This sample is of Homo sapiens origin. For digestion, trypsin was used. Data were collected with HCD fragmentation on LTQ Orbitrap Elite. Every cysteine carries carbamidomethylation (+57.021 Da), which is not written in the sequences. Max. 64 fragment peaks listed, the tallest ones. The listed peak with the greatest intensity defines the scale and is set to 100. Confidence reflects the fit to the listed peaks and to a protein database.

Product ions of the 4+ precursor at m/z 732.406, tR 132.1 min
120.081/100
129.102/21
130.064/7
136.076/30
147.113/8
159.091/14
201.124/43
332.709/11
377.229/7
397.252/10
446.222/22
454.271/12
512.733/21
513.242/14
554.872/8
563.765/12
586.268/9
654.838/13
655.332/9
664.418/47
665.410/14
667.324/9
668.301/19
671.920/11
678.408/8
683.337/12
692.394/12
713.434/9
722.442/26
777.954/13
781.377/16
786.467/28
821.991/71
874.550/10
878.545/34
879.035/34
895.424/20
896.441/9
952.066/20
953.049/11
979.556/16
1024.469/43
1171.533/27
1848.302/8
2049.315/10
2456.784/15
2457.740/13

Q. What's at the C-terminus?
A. K (lysine).

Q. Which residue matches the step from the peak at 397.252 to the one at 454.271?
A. Delta = 57.019; match: glycine (G) (residue mass 57.021).

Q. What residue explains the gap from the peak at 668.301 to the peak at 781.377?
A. Delta = 113.076; match: leucine or isoleucine (L/I) (residue mass 113.084).

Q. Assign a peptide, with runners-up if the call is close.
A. DLSSHQLNEFLAQTLQRAPLPLGHIK
Confidence: secure, 99%

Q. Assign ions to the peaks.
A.
| m/z | ion |
|---|---|
| 120.081 | F immonium |
| 129.102 | y1-18 |
| 147.113 | y1 |
| 201.124 | a2 |
| 332.709 | y6^2 |
| 397.252 | y3 |
| 454.271 | y4 |
| 512.733 | b9^2 |
| 586.268 | b10^2 |
| 664.418 | y6 |
| 668.301 | b6 |
| 671.920 | y12^2 |
| 713.434 | y13-18^2 |
| 722.442 | y13^2 |
| 777.954 | y14-17^2 |
| 781.377 | b7 |
| 786.467 | y14^2 |
| 821.991 | y15^2 |
| 874.550 | y8 |
| 878.545 | y16^2 |
| 895.424 | b8 |
| 952.066 | y17^2 |
| 1024.469 | b9 |
| 1171.533 | b10 |

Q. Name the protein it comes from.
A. Leukotriene A-4 hydrolase (LTA4H, P09960), residues 494 to 519.

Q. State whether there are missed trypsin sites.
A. The missed-cleavage count is 1, with no cut after R17.

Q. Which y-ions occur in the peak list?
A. y1, y3, y4, y6, y8, y12, y13, y14, y15, y16 and y17.